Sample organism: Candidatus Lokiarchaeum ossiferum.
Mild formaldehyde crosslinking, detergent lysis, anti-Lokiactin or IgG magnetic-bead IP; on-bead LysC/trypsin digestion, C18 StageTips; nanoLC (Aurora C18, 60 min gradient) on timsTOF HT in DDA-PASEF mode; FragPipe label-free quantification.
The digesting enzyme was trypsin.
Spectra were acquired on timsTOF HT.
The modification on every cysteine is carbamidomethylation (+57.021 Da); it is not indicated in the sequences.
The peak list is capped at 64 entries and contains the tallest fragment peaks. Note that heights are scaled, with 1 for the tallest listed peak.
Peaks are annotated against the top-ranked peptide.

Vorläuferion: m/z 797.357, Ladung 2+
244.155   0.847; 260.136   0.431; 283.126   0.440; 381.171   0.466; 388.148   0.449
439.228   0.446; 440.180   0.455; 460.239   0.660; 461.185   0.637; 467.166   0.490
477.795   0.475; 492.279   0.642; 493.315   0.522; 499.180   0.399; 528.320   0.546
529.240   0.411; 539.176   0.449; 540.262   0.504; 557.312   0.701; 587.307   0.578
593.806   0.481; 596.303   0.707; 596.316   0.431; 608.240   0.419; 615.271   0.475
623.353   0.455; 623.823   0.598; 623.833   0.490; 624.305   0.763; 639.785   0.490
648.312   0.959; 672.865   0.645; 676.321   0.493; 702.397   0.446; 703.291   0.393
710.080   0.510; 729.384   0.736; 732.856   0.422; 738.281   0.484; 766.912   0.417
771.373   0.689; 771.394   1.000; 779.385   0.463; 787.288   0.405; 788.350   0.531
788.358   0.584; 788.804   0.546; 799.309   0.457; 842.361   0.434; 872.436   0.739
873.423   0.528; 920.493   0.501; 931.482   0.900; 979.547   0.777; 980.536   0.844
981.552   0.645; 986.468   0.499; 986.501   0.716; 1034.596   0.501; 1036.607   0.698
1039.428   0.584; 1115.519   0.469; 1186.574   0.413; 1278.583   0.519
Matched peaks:
460.239 y4
771.394 y7 +PDV
872.436 y8 +T
986.468 y9 +N
1115.519 y10 +E
1278.583 y11 +Y
639.785 y11^2+
608.240 b4
461.185 b3-H2O
788.350 prec-H2O^2+
Best candidate: EWYENTPDVPTDK (99%)
Modifications: none
Chemical formula: C71H100N16O26
Calculated monoisotopic mass: 1592.6995 Da
Share of listed intensity explained: 17%
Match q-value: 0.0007
From protein: Bifunctional protein GlmU (NEF87_003478, A0ABY6HV18)
Position in protein: 105-117
Measured neutral mass: 1592.699 Da
Residues the ladder does not order: E1-W2, P7-V9, P10-K13